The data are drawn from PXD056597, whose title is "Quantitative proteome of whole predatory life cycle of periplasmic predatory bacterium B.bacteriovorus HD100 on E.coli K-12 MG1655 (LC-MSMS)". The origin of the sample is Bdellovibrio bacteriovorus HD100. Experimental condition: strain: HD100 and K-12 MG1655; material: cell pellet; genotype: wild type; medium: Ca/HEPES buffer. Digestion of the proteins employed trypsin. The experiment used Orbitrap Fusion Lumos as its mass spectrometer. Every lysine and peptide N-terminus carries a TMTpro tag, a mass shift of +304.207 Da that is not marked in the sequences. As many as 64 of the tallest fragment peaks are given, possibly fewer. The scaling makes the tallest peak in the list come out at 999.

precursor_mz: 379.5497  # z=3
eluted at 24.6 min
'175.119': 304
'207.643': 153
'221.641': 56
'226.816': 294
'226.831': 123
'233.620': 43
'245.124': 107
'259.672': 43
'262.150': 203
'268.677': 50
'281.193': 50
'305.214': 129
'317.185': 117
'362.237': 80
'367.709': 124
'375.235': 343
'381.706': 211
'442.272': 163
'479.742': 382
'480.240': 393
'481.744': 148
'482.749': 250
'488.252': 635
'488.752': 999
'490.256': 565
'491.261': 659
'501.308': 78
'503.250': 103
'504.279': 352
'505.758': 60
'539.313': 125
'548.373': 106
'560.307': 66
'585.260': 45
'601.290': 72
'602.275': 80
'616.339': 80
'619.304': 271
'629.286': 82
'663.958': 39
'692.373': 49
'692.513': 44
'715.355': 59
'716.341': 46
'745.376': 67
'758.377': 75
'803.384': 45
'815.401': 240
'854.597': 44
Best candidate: GRDELSR [very strong, 99%]
Modifications: only the fixed ones
Precursor error: +0.2 ppm
Cleavages seen: 6 of 6
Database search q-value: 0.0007
From protein: Glutamate-ammonia-ligase adenylyltransferase (glnE, Q6MRB3)
Order not shown by the fragments: none
Assigned peaks:
y1 175.12
y2 262.15
y3 375.24
y4 504.28
y5 619.30
b1 362.24
b2++ 259.67
b3++ 317.19
b4++ 381.71
y2-NH3 245.12
y5-H2O 601.29
y5-NH3 602.28
y6-NH3 758.38
b2-NH3 501.31
b3-NH3 616.34
b4-NH3 745.38
tag ion 305.21